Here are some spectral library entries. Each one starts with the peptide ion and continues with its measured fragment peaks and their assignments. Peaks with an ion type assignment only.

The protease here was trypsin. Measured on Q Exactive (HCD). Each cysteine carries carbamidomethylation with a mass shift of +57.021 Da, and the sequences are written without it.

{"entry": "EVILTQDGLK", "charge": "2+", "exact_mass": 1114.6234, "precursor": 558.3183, "data": [[102.055, 97, "a1"], [129.102, 351, "y1-H2O"], [130.086, 167, "y1-NH3"], [147.112, 249, "y1"], [187.144, 52, "int LT-CO"], [199.180, 191, "int IL-CO"], [201.122, 999, "a2"], [211.107, 165, "b2-H2O"], [215.138, 100, "int LT"], [227.175, 67, "int IL"], [229.117, 523, "b2"], [317.217, 293, "y3"], [324.191, 140, "b3-H2O"], [342.199, 63, "b3"], [432.246, 115, "y4"], [542.291, 50, "y5-H2O"], [543.275, 76, "y5-NH3"], [560.302, 121, "y5"], [661.348, 631, "y6"], [774.432, 504, "y7"], [887.513, 223, "y8"]]}
Confidence: 0.99

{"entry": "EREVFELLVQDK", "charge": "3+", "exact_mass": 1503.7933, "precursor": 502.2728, "data": [[101.071, 170, "Q immonium"], [102.055, 253, "a1"], [120.080, 999, "F immonium"], [129.102, 315, "y1-H2O"], [130.086, 235, "y1-NH3"], [147.112, 396, "y1"], [185.164, 160, "int LV-CO"], [199.179, 168, "int LL-CO"], [213.159, 97, "int LV"], [227.174, 113, "int LL"], [244.091, 137, "int QD"], [262.138, 445, "y2"], [277.117, 104, "int FE"], [372.186, 225, "y3-H2O"], [373.169, 295, "y3-NH3"], [390.196, 314, "y3"], [415.191, 156, "b3"], [486.264, 96, "a4"], [489.264, 559, "y4"], [496.250, 131, "b4-H2O"], [514.260, 413, "b4"], [602.347, 399, "y5"], [633.331, 108, "a5"], [661.328, 249, "b5"], [715.429, 134, "y6"], [762.371, 148, "a6"], [772.353, 94, "b6-H2O"], [790.369, 605, "b6"], [903.455, 205, "b7"]]}
Confidence: 0.99

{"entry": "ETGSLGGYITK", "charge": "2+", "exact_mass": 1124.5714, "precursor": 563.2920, "data": [[102.055, 93, "a1"], [117.066, 274, "int GS-CO"], [129.102, 211, "y1-H2O"], [130.086, 177, "y1-NH3"], [136.075, 302, "Y immonium"], [145.060, 126, "int GS"], [147.112, 320, "y1"], [203.102, 210, "a2"], [213.086, 288, "b2-H2O"], [215.139, 73, "int IT"], [230.149, 130, "y2-H2O"], [231.097, 123, "b2"], [248.159, 607, "y2"], [278.112, 279, "int GGY"], [357.139, 245, "b4-H2O"], [361.243, 147, "y3"], [391.196, 135, "int LGGY"], [581.323, 152, "y5"], [638.346, 999, "y6"], [751.432, 263, "y7"], [838.452, 92, "y8"], [895.483, 249, "y9"]]}
Confidence: 0.99

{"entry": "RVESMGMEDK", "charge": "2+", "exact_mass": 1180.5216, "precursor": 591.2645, "data": [[102.055, 221, "E immonium"], [104.053, 321, "M immonium"], [129.102, 999, "y1-H2O"], [130.086, 618, "y1-NH3"], [147.112, 958, "y1"], [189.067, 86, "int MG"], [244.128, 166, "y2-H2O"], [245.112, 99, "y2-NH3"], [262.138, 845, "y2"], [373.168, 226, "y3-H2O"], [385.217, 157, "b3"], [391.180, 99, "y3"], [472.250, 134, "b4"], [582.260, 124, "p-H2O++"], [582.755, 236, "p-NH3++"], [660.309, 544, "b6"], [763.358, 294, "a7"], [791.352, 326, "b7"], [892.395, 365, "a8"], [920.389, 434, "b8"], [1035.414, 425, "b9"]]}
Confidence: 0.99